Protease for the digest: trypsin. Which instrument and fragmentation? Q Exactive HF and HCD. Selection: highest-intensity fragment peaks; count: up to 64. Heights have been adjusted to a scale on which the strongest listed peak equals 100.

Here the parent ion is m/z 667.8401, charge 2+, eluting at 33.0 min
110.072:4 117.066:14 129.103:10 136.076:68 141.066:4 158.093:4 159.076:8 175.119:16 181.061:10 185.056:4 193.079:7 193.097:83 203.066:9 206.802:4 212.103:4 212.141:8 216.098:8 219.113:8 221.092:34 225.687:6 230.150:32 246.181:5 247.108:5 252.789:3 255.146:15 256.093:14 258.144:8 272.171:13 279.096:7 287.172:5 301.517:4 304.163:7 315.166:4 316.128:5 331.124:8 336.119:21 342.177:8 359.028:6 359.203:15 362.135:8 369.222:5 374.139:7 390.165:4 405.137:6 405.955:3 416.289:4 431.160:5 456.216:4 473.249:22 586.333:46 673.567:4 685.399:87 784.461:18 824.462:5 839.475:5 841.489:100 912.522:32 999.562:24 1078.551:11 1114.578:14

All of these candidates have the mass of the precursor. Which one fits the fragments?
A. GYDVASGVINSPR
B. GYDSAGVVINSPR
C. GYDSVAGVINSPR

Choose B, GYDSAGVVINSPR. The matched b and y ions number 10 for A, 13 for B and 11 for C.

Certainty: 99%
Annotated peaks: imm Y = 136.076; int SA-18 = 141.066; y1-17 = 158.093; int SA = 159.076; y1 = 175.119; int DS-18 = 185.056; a2 = 193.097; int DS = 203.066; int SAG = 216.098; b2 = 221.092; y2-17 = 255.146; y2 = 272.171; int YD = 279.096; int INS = 315.166; int DSAG = 331.124; b3 = 336.119; y3-17 = 342.177; y3 = 359.203; b4-18 = 405.137; y4-17 = 456.216; y4 = 473.249; y5 = 586.333; y6 = 685.399; y7 = 784.461; y8-17 = 824.462; y8 = 841.489; y9 = 912.522; y10 = 999.562; y11 = 1114.578